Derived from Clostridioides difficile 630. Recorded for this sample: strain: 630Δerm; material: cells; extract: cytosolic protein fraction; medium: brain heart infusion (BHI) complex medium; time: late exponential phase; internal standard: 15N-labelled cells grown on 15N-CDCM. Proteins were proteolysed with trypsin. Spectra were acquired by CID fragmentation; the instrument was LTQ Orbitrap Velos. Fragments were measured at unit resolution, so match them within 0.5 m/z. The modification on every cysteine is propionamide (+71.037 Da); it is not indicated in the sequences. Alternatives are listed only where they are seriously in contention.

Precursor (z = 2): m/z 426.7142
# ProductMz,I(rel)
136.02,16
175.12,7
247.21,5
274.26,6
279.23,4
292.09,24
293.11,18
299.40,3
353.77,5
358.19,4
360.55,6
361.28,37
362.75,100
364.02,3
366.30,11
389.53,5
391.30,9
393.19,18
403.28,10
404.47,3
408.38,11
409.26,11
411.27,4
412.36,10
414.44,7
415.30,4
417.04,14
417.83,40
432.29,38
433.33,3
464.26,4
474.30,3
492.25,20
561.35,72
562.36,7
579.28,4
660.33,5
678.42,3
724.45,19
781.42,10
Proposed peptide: AGYEASVR
Confidence: very strong
Could also be: n/a
Theoretical neutral mass: 851.4137 Da
Mass error: +0.1 ppm
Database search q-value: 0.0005
Protein match: Anaerobic dehydrogenase (CD630_21790, Q185W8)
Location: 526-533
Species: Clostridioides difficile
Neutral mass: 851.414 Da
Order not shown by the fragments: none
Assignments: 136.02 = Y immonium; 175.12 = y1; 274.26 = y2; 292.09 = b3; 361.28 = y3; 362.75 = y6^2+; 391.30 = y7^2+; 393.19 = a4; 403.28 = b4-H2O; 404.47 = b4-H2O isotope; 417.83 = parent-H2O^2+; 432.29 = y4; 433.33 = y4 isotope; 464.26 = a5; 474.30 = b5-H2O; 492.25 = b5; 561.35 = y5; 562.36 = y5 isotope; 579.28 = b6; 660.33 = b7-H2O; 678.42 = b7; 724.45 = y6; 781.42 = y7